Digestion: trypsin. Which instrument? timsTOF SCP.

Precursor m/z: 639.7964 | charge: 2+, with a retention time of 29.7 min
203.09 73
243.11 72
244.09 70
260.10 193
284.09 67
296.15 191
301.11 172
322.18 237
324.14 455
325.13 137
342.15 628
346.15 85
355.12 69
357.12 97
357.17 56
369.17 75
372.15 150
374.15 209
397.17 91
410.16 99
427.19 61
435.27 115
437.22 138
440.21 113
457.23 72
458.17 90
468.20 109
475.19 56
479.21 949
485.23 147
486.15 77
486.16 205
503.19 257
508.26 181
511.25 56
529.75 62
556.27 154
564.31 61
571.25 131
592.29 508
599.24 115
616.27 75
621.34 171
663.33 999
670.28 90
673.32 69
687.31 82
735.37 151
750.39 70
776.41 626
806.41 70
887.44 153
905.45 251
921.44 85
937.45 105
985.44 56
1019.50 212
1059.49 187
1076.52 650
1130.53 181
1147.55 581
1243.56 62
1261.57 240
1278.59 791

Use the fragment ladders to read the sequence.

The precursor has m/z 639.7964 and charge 2+, which gives a neutral mass of 1277.578 Da.

y series, C-terminal residue first, counted from water plus a proton (19.018):
y2 342.15: +323.13 = a gap consistent with H + W
y3 479.21: +137.06 = H
y4 592.29: +113.08 = L/I
y5 663.33: +71.04 = A
y6 776.41: +113.08 = L/I
y7 905.45: +129.04 = E
y8 1019.50: +114.05 = N
y9 1076.52: +57.02 = G
y10 1147.55: +71.03 = A
From: last y ion; to: whole peptide (MH+); difference: 131.04 = M

b series read N-terminus first; origin at a proton (1.007):
b2 203.09: +202.08 = a gap consistent with A + M, or C + V, or T + T
b3 260.10: +57.01 = G
b4 374.15: +114.05 = N
b5 503.19: +129.04 = E
b6 616.27: +113.08 = L/I
b7 687.31: +71.04 = A
b9 937.45: +250.14 = a gap consistent with H + L/I
Remaining mass between the last b ion and MH+ - H2O: 323.12 = a gap consistent with H + W

Combined: MAGNELALH[323.13]. These steps give only the mass of each gap. Each L may be isoleucine.

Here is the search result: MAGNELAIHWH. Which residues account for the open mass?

The gap of 323.13 is WH, calculated 323.138.
The whole peptide comes to 1277.598 Da, against 1277.578 measured.

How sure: 0.99
Matched peaks:
| m/z | ion |
|---|---|
| 203.09 | b2 |
| 243.11 | int AGN |
| 244.09 | int NE |
| 260.10 | b3 |
| 301.11 | int GNE |
| 322.18 | int AIH |
| 324.14 | y2-H2O |
| 342.15 | y2 |
| 346.15 | a4 |
| 357.12 | b4-NH3 |
| 357.17 | int NEL |
| 372.15 | int AGNE |
| 374.15 | b4 |
| 435.27 | int LAIH |
| 437.22 | int IHW |
| 475.19 | a5 |
| 479.21 | y3 |
| 486.16 | b5-NH3 |
| 503.19 | b5 |
| 508.26 | int AIHW |
| 592.29 | y4 |
| 599.24 | b6-NH3 |
| 616.27 | b6 |
| 663.33 | y5 |
| 670.28 | b7-NH3 |
| 687.31 | b7 |
| 776.41 | y6 |
| 887.44 | y7-H2O |
| 905.45 | y7 |
| 937.45 | b9 |
| 1019.50 | y8 |
| 1059.49 | y9-NH3 |
| 1076.52 | y9 |
| 1130.53 | y10-NH3 |
| 1147.55 | y10 |
| 1278.59 | parent |